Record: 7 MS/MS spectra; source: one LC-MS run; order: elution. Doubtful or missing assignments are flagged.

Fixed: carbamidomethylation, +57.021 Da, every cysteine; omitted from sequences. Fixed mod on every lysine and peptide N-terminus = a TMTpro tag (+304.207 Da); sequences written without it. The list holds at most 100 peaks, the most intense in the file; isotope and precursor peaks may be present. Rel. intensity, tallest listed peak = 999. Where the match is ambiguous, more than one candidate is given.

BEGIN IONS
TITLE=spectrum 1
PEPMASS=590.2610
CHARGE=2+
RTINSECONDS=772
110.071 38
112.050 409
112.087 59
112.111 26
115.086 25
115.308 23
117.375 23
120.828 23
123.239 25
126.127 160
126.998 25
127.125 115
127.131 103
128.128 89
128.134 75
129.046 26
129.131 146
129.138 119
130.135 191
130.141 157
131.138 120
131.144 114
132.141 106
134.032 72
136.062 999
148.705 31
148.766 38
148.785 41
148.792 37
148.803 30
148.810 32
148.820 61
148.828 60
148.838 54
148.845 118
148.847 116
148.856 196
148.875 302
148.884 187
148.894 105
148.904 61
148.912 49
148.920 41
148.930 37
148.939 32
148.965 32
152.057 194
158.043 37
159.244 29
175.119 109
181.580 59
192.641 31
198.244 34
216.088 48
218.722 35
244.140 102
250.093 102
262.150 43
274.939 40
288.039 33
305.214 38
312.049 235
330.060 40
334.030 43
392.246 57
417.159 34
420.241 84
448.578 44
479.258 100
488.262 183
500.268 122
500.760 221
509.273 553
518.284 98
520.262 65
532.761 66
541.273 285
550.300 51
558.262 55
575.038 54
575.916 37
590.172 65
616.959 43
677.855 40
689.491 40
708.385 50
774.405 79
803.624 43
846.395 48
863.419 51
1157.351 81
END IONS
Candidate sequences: not identified

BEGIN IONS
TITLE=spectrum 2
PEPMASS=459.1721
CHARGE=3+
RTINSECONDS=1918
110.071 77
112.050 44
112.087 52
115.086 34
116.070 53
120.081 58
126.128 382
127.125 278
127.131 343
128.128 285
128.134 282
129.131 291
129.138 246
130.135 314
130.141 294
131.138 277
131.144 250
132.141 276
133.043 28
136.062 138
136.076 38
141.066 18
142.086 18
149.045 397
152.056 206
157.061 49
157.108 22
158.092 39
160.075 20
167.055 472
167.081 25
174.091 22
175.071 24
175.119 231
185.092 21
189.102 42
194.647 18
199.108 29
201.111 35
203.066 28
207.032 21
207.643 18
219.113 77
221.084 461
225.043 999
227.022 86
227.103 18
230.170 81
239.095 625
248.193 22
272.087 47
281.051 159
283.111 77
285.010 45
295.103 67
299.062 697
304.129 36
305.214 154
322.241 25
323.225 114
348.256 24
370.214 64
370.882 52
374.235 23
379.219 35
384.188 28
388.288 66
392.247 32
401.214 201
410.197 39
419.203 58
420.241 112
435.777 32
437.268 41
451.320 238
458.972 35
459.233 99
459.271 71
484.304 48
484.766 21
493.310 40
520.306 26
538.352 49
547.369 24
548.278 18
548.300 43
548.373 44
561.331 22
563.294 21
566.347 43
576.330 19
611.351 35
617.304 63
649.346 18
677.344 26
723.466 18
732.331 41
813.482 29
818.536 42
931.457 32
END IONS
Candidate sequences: not identified

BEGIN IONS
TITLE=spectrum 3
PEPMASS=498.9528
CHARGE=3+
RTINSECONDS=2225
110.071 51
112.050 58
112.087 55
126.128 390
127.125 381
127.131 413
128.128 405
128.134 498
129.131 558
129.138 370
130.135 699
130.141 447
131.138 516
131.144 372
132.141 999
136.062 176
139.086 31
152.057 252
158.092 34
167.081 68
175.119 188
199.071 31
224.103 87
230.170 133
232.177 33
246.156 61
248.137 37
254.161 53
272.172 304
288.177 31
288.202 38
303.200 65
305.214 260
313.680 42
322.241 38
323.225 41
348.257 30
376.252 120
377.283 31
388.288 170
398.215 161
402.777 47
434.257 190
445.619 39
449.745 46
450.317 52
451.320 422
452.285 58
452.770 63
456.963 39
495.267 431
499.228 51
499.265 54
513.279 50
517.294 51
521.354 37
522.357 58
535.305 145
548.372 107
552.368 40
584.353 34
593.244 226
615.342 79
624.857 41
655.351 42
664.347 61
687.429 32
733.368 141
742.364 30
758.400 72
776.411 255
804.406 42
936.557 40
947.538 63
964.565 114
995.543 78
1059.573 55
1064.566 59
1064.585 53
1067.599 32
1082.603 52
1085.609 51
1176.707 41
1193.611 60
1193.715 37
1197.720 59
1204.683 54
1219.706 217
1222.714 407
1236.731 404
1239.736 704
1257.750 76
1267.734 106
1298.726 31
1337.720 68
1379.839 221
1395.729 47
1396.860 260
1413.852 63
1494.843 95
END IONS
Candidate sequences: unassigned

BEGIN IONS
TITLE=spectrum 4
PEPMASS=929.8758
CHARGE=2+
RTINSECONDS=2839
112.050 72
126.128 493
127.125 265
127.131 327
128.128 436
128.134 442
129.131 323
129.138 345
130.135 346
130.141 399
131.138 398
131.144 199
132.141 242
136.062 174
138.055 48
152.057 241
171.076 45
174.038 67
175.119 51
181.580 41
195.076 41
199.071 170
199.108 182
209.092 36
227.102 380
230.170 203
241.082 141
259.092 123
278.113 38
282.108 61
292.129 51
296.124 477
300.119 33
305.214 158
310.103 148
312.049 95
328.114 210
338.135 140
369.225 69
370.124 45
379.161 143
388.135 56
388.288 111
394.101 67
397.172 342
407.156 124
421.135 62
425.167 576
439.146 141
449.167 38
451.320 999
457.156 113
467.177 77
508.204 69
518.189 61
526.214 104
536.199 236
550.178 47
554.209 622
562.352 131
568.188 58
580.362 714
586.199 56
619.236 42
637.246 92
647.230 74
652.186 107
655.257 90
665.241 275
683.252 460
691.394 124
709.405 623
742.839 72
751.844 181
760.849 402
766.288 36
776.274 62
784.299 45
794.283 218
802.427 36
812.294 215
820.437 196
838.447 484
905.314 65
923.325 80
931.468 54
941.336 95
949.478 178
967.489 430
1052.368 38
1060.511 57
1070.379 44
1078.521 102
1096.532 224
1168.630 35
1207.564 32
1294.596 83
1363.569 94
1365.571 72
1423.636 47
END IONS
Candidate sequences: unidentified

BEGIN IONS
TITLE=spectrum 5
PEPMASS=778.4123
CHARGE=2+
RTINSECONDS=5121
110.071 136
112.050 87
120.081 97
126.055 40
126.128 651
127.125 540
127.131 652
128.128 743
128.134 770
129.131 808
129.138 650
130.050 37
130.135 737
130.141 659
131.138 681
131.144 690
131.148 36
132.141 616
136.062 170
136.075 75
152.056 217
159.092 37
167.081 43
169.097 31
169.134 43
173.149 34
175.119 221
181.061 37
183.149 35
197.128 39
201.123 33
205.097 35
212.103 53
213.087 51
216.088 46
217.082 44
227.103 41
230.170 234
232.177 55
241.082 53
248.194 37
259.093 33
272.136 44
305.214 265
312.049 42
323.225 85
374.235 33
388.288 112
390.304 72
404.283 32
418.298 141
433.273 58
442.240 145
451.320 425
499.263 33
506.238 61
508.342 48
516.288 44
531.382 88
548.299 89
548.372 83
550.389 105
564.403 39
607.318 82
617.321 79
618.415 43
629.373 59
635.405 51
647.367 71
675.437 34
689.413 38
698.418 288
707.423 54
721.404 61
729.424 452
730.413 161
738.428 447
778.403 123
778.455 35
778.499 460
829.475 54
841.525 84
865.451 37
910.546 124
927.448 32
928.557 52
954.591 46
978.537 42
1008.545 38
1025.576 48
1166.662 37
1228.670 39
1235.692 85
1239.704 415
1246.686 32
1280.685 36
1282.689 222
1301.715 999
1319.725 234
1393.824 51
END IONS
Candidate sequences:
  QDS(ph)LVINLNR (prob. 95%)
Peak assignments: y1 +R = 175.119, y4 +NLN = 516.288, y5 +I = 629.373, y7 +LV = 841.525, b1 +Q = 433.273, b2 +D = 548.299, b5 +S(ph)LV = 927.448, y2-NH3 = 272.136, y4-NH3 = 499.263, y8-H3PO4 = 910.546, y9-H3PO4 = 1025.576, b3-H3PO4 = 617.321, b5-H3PO4 = 829.475, precursor-H3PO4 2+ = 729.424, intact tag = 305.214, tag reporter = 126.128, tag reporter = 127.125, tag reporter = 127.131, tag reporter = 128.128, tag reporter = 128.134, tag reporter = 129.131, tag reporter = 129.138, tag reporter = 130.135, tag reporter = 130.141, tag reporter = 131.138, tag reporter = 131.144, tag reporter = 131.148, tag reporter = 132.141

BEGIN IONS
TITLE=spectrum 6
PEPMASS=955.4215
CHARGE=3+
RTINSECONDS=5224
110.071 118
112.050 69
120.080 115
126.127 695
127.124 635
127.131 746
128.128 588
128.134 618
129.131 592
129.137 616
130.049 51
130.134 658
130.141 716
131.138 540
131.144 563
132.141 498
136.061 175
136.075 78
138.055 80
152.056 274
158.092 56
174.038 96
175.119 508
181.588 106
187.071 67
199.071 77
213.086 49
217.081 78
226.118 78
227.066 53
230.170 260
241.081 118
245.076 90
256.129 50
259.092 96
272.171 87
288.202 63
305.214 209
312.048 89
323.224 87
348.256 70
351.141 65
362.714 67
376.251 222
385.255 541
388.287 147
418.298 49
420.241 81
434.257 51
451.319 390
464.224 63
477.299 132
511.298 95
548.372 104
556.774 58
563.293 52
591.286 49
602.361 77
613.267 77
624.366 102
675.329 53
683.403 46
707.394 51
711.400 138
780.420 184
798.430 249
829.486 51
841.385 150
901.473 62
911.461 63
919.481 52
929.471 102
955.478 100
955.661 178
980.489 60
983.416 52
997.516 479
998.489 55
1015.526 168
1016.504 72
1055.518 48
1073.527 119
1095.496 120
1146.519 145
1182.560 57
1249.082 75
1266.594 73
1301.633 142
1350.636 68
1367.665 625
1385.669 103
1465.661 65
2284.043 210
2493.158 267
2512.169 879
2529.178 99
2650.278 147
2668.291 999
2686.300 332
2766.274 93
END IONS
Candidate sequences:
  ATFSSMSGLDSVS(ph)DSGEGRGS(ph)PLR (prob. 65%)
  ATFSSMSGLDS(ph)VSDSGEGRGS(ph)PLR (prob. 35%)
The peaks do not settle the modification site.
Peak assignments for the first candidate: y1 +R = 175.119, y2 +L = 288.202, y3 +P = 385.255, y10 = 1095.496, b1 +A = 376.251, b2 +T = 477.299, b3 +F = 624.366, b4 +S = 711.400, b5 +S = 798.430, b6 +M = 929.471, b7 +S = 1016.504, b8 +G = 1073.527, b10 +LD = 1301.633, y1-NH3 = 158.092, y5-H3PO4 = 511.298, y7-H3PO4 2+ = 362.714, y10-H3PO4 = 997.516, y11-H3PO4 2+ = 556.774, b5-H2O = 780.420, b6-H2O = 911.461, b7-H2O = 998.489, b8-H2O = 1055.518, a1 = 348.256, a4 = 683.403, a6 = 901.473, immonium F = 120.080, intact tag = 305.214, tag reporter = 126.127, tag reporter = 127.124, tag reporter = 127.131, tag reporter = 128.128, tag reporter = 128.134, tag reporter = 129.131, tag reporter = 129.137, tag reporter = 130.134, tag reporter = 130.141, tag reporter = 131.138, tag reporter = 131.144, tag reporter = 132.141

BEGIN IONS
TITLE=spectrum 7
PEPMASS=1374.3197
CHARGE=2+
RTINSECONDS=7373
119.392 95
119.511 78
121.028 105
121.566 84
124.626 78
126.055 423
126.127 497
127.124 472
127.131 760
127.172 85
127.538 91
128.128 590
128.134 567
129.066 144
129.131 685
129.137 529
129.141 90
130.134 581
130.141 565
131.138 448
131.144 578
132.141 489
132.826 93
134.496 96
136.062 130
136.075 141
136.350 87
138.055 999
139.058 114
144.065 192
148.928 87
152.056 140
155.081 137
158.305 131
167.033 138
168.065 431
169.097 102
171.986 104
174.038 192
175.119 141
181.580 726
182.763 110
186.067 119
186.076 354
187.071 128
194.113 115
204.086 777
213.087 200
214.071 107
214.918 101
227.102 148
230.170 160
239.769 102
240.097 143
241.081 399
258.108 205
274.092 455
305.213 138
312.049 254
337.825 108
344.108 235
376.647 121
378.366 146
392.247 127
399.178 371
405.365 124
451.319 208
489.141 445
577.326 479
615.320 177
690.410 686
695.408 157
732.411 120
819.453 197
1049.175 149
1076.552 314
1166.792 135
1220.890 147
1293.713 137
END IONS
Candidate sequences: no reliable match

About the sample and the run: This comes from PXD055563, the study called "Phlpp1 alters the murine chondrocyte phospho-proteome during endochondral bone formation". Organism(s): Mus musculus. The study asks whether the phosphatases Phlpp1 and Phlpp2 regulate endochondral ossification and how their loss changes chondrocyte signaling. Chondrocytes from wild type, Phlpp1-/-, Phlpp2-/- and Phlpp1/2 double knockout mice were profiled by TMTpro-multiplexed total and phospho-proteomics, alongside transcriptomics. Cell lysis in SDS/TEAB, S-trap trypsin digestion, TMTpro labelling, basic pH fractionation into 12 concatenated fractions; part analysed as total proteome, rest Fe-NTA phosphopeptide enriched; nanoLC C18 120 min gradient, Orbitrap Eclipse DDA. Recorded for this sample: material: chondrocytes; extract: phosphopeptide enriched (Fe-NTA); fraction: 06. The digesting enzyme was trypsin.